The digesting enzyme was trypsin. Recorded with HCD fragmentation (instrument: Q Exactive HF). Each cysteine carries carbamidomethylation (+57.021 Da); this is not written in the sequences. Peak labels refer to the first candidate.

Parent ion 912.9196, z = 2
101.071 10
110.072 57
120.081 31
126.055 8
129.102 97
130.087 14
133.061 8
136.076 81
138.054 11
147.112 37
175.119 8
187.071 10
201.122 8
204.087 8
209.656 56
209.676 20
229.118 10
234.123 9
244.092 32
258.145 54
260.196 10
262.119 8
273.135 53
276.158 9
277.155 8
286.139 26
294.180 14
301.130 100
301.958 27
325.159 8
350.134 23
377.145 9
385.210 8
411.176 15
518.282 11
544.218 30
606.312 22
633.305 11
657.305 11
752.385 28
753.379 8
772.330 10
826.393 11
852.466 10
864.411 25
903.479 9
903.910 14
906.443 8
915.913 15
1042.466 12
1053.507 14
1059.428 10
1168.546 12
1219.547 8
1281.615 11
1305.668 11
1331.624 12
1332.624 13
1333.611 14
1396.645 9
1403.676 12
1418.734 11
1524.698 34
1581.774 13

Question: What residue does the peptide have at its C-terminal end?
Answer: That is arginine (R).

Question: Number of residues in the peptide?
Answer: It has 15 residues.

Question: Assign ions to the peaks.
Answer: 101.071 [Imm-Q]; 110.072 [Imm-H]; 120.081 [Imm-F]; 136.076 [Imm-Y]; 175.119 [y1]; 201.122 [int(LS)]; 229.118 [int(DL)]; 244.092 [int(QD)]; 273.135 [a2]; 301.130 [b2]; 350.134 [int(DFS)]; 411.176 [b3-H2O]; 544.218 [b4]; 606.312 [y5]; 657.305 [b5]; 772.330 [b6]; 903.910 [precursor-H2O++]; 906.443 [y8]; 1053.507 [y9]; 1168.546 [y10]; 1219.547 [b10]; 1281.615 [y11]; 1332.624 [b11]; 1396.645 [y12]; 1524.698 [y13]

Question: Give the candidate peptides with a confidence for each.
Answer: HYQDLDFSNVLSCAR
How sure: confident
Close rivals: nothing close